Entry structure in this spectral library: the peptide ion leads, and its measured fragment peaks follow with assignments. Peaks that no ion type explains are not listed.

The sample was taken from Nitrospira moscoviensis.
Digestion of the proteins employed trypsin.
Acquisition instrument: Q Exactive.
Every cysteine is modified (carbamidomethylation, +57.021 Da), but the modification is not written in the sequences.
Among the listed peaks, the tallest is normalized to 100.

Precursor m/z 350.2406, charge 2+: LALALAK
-----
• 84.08: I = 5 = K-NH3 immonium
• 86.10: I = 100 = L/I immonium
• 129.10: I = 8 = y1-H2O+
• 147.11: I = 6 = y1+
• 157.13: I = 24 = a2+
• 185.13: I = 16 = b2+
• 218.15: I = 14 = y2+
• 256.16: I = 8 = int. ALA
• 298.21: I = 4 = b3+
• 331.23: I = 6 = y3+
• 369.25: I = 3 = b4+
• 402.27: I = 4 = y4+
• 515.35: I = 7 = y5+
• 586.39: I = 7 = y6+
-----
Probability correct: 99%

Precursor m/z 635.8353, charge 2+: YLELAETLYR
-----
• 102.05: I = 5 = E immonium
• 112.09: I = 2 = R-NH3 immonium
• 136.07: I = 100 = Y immonium
• 158.09: I = 3 = y1-NH3+
• 175.12: I = 15 = y1+
• 185.13: I = 2 = int. LA
• 197.13: I = 3 = int. TL-H2O
• 201.09: I = 3 = int. AE
• 215.14: I = 11 = int. TL
• 243.13: I = 12 = int. LE
• 249.16: I = 88 = a2+
• 277.15: I = 34 = b2+
• 284.12: I = 2 = int. AET-H2O
• 296.16: I = 2 = int. ELA-H2O
• 302.13: I = 3 = int. AET
• 314.17: I = 2 = int. ELA
• 321.15: I = 6 = y2-NH3+
• 338.18: I = 6 = y2+
• 406.19: I = 10 = b3+
• 415.22: I = 2 = int. LAET
• 434.24: I = 2 = y3-NH3+
• 451.26: I = 3 = y3+
• 535.28: I = 2 = y4-NH3+
• 552.31: I = 15 = y4+
• 663.34: I = 3 = y5-H2O+
• 681.35: I = 14 = y5+
• 752.39: I = 32 = y6+
• 865.47: I = 27 = y7+
• 976.51: I = 6 = y8-H2O+
• 994.51: I = 43 = y8+
• 1107.59: I = 5 = y9+
-----
Probability correct: 99%